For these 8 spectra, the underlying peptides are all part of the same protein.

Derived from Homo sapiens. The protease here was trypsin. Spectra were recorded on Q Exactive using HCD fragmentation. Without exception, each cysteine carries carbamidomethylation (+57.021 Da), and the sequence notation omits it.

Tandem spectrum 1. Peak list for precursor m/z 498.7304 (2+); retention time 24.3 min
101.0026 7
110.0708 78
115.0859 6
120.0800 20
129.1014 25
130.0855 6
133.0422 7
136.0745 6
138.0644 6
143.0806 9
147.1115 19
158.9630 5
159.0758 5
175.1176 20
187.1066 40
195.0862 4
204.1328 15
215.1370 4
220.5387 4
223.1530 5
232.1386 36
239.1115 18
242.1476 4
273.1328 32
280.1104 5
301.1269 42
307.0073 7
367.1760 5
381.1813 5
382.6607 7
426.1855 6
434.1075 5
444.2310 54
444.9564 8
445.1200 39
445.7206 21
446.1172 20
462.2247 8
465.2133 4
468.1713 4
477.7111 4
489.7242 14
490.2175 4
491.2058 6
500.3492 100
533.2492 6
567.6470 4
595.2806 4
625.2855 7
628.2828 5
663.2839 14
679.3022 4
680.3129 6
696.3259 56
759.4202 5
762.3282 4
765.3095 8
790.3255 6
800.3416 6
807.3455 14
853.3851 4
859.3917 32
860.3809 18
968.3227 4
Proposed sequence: HYTTFDGR
Posterior probability: 0.98
Labelled peaks: imm(H) at 110.07 | imm(F) at 120.08 | imm(Y) at 136.07 | y1 at 175.12 | y2 at 232.14 | a2 at 273.13 | b2 at 301.13 | parent-H2O++ at 489.72 | parent-NH3++ at 490.22 | y5 at 595.28 | y6-NH3 at 679.30 | y6 at 696.33 | b6 at 765.31 | y7 at 859.39

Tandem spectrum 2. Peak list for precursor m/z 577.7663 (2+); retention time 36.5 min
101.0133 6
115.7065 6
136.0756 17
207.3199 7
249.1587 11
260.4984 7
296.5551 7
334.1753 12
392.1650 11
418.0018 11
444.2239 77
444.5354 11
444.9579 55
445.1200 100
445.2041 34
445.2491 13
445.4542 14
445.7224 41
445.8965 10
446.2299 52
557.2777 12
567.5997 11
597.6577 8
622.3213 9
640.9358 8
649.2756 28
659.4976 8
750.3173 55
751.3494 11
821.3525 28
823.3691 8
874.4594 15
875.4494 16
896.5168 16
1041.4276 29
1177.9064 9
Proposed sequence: IGYATAADCGR
Posterior probability: 0.99
Labelled peaks: imm(Y) at 136.08 | b3 at 334.18 | y3 at 392.17 | y6 at 649.28 | y7 at 750.32 | y8 at 821.35 | y10 at 1041.43

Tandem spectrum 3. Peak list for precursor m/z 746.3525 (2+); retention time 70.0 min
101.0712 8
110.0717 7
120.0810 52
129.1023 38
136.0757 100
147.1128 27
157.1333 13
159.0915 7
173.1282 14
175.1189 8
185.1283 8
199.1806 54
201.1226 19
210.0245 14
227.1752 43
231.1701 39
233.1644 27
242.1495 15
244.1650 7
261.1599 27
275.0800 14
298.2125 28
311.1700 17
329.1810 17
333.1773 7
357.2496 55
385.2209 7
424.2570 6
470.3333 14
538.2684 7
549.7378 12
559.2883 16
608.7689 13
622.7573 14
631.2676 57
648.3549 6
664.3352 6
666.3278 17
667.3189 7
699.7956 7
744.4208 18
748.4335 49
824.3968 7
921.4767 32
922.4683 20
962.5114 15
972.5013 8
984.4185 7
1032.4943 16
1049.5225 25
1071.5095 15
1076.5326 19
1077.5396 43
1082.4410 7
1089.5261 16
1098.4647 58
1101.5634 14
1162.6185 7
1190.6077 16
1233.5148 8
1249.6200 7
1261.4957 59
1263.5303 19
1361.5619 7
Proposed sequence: KFDFQGTCNYVL
Posterior probability: 0.99
Labelled peaks: imm(Q) at 101.07 | imm(F) at 120.08 | imm(Y) at 136.08 | y2 at 231.17 | b4 at 538.27 | b9++ at 549.74 | b10-NH3++ at 622.76 | b10++ at 631.27 | b5 at 666.33 | b7 at 824.40 | b8 at 984.42 | b9 at 1098.46

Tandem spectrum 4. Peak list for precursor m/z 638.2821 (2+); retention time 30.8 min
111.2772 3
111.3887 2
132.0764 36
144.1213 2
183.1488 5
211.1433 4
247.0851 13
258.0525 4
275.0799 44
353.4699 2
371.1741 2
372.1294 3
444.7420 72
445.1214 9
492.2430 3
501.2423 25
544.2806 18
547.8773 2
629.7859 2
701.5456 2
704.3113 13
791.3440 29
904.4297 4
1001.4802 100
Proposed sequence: NCPLSCPANSR
Posterior probability: 0.99
Labelled peaks: internal PL-CO at 183.15 | internal PL at 211.14 | a2 at 247.09 | b2-NH3 at 258.05 | b2 at 275.08 | internal CPL at 371.17 | b3 at 372.13 | y9-H2O++ at 492.24 | y9++ at 501.24 | y5 at 544.28 | y6 at 704.31 | y7 at 791.34 | y8 at 904.43 | y9 at 1001.48

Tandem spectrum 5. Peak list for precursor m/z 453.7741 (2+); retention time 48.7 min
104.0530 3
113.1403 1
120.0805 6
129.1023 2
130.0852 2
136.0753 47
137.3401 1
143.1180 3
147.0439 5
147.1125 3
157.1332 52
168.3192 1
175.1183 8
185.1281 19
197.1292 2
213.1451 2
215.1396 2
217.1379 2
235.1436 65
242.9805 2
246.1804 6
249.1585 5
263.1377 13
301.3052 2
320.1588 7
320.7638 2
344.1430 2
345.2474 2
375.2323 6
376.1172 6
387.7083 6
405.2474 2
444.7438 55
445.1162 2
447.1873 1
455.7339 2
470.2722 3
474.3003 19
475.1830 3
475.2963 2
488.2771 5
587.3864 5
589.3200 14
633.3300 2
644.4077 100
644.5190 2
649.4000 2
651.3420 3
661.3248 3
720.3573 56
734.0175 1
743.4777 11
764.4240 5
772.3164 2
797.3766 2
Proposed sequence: YVGLVTVR
Posterior probability: 0.99
Labelled peaks: imm(Y) at 136.08 | y1 at 175.12 | a2 at 235.14 | b2 at 263.14 | b3 at 320.16 | y3 at 375.23 | y4 at 474.30 | y5 at 587.39 | y6 at 644.41 | y7 at 743.48

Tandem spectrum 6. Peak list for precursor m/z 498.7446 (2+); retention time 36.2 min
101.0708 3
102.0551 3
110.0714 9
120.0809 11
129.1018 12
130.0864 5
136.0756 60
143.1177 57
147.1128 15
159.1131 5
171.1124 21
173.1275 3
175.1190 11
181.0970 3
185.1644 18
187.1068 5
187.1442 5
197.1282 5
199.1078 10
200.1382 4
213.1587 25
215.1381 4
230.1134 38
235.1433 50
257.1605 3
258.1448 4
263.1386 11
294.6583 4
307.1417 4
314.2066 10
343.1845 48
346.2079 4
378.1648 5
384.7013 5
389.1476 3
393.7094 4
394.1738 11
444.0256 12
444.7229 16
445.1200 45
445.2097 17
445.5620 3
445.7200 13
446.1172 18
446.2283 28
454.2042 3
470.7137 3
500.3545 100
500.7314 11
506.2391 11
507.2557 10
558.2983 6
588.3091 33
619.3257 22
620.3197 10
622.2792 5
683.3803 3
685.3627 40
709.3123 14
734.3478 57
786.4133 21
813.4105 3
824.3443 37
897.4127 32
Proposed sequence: VYDLCAQK
Posterior probability: 0.99
Labelled peaks: imm(Q) at 101.07 | y1-H2O at 129.10 | y1-NH3 at 130.09 | imm(Y) at 136.08 | y1 at 147.11 | a2 at 235.14 | y2-H2O at 257.16 | y2-NH3 at 258.14 | b2 at 263.14 | y3 at 346.21 | b3 at 378.16 | internal DLC at 389.15 | y4 at 506.24 | y5 at 619.33 | y6 at 734.35 | y7 at 897.41

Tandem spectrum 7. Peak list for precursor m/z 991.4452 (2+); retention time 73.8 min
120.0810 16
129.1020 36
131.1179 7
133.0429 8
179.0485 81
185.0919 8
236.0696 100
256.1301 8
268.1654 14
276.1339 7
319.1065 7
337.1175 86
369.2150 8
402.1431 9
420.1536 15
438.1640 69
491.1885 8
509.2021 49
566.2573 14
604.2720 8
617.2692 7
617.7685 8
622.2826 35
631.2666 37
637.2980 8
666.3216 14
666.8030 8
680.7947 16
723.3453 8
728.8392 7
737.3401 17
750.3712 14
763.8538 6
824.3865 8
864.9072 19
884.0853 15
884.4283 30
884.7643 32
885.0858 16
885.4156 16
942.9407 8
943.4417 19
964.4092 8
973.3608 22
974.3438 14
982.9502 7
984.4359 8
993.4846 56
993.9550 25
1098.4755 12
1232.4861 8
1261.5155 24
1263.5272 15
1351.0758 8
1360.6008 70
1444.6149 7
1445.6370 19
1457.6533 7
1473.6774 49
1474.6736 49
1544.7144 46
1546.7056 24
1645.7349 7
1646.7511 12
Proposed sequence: KFDFQGTCNYVLATTGC
Posterior probability: 0.99
Labelled peaks: imm(F) at 120.08 | imm(C(cam)) at 133.04 | y1 at 179.05 | y2 at 236.07 | internal FQ at 276.13 | y3-H2O at 319.11 | y3 at 337.12 | y4-H2O at 420.15 | y4 at 438.16 | y5-H2O at 491.19 | y5 at 509.20 | y6-H2O at 604.27 | y6 at 622.28 | b10++ at 631.27 | b5 at 666.32 | b11++ at 680.79 | b6 at 723.35 | b12-NH3++ at 728.84 | b12++ at 737.34 | b13-H2O++ at 763.85 | b7 at 824.39 | b15-H2O++ at 864.91 | y8 at 884.43 | b8 at 984.44 | b9 at 1098.48 | b10 at 1261.52 | b11 at 1360.60 | y13 at 1444.61 | b12 at 1473.68 | b12 13C at 1474.67 | b13 at 1544.71

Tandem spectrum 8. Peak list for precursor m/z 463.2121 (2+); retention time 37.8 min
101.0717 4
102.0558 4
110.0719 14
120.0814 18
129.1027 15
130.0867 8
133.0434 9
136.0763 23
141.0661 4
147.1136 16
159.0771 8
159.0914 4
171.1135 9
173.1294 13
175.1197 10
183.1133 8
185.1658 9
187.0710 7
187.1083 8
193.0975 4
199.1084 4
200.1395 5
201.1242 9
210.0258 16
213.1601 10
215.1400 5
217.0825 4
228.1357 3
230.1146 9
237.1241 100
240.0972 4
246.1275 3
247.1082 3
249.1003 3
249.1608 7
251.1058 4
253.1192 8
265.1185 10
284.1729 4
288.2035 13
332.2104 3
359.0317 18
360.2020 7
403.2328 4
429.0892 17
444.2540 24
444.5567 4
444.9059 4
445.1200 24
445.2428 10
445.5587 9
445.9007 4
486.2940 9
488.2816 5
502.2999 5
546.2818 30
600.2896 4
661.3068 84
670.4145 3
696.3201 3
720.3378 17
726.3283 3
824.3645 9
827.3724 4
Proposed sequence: TYDWNAR
Posterior probability: 0.98
Labelled peaks: imm(Y) at 136.08 | imm(W) at 159.09 | y1 at 175.12 | a2 at 237.12 | b2-H2O at 247.11 | b2 at 265.12 | y3 at 360.20 | y4 at 546.28 | y5 at 661.31 | y6 at 824.36

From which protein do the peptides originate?
IgGFc-binding protein (FCGBP, Q9Y6R7).